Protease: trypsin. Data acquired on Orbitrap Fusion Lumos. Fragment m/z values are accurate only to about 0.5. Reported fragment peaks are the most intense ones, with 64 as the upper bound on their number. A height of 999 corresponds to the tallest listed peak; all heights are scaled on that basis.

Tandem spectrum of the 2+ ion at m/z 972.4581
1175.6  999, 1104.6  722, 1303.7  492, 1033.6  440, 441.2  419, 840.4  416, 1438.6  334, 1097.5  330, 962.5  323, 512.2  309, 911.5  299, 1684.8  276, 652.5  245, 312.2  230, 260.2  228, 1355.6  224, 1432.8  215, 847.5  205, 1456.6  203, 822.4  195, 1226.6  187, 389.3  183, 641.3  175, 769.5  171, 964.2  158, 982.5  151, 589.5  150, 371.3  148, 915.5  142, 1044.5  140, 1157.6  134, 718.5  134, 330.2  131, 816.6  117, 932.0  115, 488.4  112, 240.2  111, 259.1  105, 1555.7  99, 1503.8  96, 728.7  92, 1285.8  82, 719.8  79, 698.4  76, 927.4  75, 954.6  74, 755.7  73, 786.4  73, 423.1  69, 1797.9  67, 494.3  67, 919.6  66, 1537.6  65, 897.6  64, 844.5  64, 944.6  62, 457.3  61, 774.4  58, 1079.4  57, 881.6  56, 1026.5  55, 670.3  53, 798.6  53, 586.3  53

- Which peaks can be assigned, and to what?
  260.2	y(2) +LK
389.3	y(3) +E
488.4	y(4) +V
589.5	y(5) +T
718.5	y(6) +E
847.5	y(7) +E
962.5	y(8) +D
1033.6	y(9) +A
1104.6	y(10) +A
1175.6	y(11) +A
1303.7	y(12) +K
652.5	y(12)++
1432.8	y(13) +E
1503.8	y(14) +A
881.6	y(16)++ +EE
312.2	b(3) +[Gln->pyro-Glu]-QAE
441.2	b(4) +E
512.2	b(5) +A
641.3	b(6) +E
769.5	b(7) +K
840.4	b(8) +A
911.5	b(9) +A
982.5	b(10) +A
1097.5	b(11) +D
1226.6	b(12) +E
1355.6	b(13) +E
1456.6	b(14) +T
1555.7	b(15) +V
1684.8	b(16) +E
1797.9	b(17) +L
371.3	y(3)-H2O
944.6	y(8)-H2O
1157.6	y(11)-H2O
1285.8	y(12)-H2O
423.1	b(4)-H2O
494.3	b(5)-H2O
822.4	b(8)-H2O
1079.4	b(11)-H2O
1438.6	b(14)-H2O
1537.6	b(15)-H2O
954.6	a(10)

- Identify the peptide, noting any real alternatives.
  [Gln->pyro-Glu]-QAEEAEKAAADEETVELK, probability 99%

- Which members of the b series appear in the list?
  b3, b4, b5, b6, b7, b8, b9, b10, b11, b12, b13, b14, b15, b16 and b17.

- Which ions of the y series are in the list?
  y2, y3, y4, y5, y6, y7, y8, y9, y10, y11, y12, y13, y14 and y16.

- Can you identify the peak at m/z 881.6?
  The m/z 881.6 peak is y(16)++, meaning the last 16 residues (EEAEKAAADEETVELK), charge 2+.

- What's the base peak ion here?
  Ion: y(11). m/z: 1175.6. Corresponds to the last 11 residues (AAADEETVELK), charge 1+.